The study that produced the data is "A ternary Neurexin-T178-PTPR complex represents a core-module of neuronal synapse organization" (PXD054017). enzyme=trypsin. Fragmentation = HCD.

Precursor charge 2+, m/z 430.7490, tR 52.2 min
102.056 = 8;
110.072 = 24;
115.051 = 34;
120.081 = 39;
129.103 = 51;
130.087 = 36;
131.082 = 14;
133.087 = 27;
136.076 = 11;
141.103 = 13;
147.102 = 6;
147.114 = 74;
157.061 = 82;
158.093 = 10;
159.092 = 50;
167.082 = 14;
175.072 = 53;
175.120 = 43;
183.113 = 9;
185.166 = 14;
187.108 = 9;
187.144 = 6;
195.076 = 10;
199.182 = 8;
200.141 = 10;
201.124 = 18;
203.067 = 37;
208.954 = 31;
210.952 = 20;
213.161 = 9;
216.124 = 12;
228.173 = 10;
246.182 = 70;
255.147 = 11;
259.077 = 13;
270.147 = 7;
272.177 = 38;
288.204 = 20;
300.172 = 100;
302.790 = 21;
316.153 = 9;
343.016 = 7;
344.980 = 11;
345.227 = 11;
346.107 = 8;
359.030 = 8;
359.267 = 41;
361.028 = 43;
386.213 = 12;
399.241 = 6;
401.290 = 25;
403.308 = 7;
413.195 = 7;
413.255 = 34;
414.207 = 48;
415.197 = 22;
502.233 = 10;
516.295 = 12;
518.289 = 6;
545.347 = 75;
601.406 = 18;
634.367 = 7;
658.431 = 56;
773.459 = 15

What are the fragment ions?
147.114 y1, 246.182 y2, 359.267 y3, 545.347 y4, 658.431 y5, 773.459 y6, 203.067 b2, 316.153 b3, 502.233 b4, 129.103 y1-H2O, 130.087 y1-NH3, 228.173 y2-H2O, 175.072 a2, 399.241 int(WLV), 413.255 int(IWL), 415.197 int(DIW), 159.092 immonium W

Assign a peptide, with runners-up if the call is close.
SDIWLVK
Est. probability: 0.99

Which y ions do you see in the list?
y1, y2, y3, y4, y5 and y6.